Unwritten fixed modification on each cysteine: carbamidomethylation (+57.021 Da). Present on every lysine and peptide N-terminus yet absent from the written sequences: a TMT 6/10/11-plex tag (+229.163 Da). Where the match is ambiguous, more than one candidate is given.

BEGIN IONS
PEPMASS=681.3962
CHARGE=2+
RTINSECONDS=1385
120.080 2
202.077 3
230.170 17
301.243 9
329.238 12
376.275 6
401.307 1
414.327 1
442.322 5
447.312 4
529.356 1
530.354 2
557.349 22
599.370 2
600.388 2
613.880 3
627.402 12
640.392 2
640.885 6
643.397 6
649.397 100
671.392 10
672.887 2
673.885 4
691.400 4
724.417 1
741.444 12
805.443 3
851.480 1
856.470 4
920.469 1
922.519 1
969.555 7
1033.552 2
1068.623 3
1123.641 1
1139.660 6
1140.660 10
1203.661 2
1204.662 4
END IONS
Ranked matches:
* VLDNPM[Oxidation]AK 99%
PTMs: oxidation on M6
Intensity explained: 82%
Backbone bonds with an ion: 6 of 7
Precursor neutral mass: 1360.778 Da
Marked peaks: 376.28 y1 +K | 447.31 y2 +A | 691.40 y4 +PM[Oxidation] | 805.44 y5 +N | 920.47 y6 +D | 1033.55 y7 +L | 329.24 b1 +V | 442.32 b2 +L | 557.35 b3 +D | 671.39 b4 +N | 627.40 y4-CH4SO | 741.44 y5-CH4SO | 856.47 y6-CH4SO | 969.56 y7-CH4SO | 851.48 b6-CH4SO | 922.52 b7-CH4SO | 301.24 a1 | 414.33 a2 | 529.36 a3 | 643.40 a4 | 649.40 prec-CH4SO++ | 672.89 prec-NH3++ | 230.17 tag ion

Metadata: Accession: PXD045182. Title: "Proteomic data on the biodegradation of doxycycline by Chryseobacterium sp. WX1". The sample comes from Chryseobacterium sp. P567. Recorded for this sample: strain: WX1; material: cells; time: 24 h; medium: doxycycline degradation medium. Digestion: trypsin. Spectra were acquired by HCD fragmentation; the instrument was Orbitrap Exploris 480.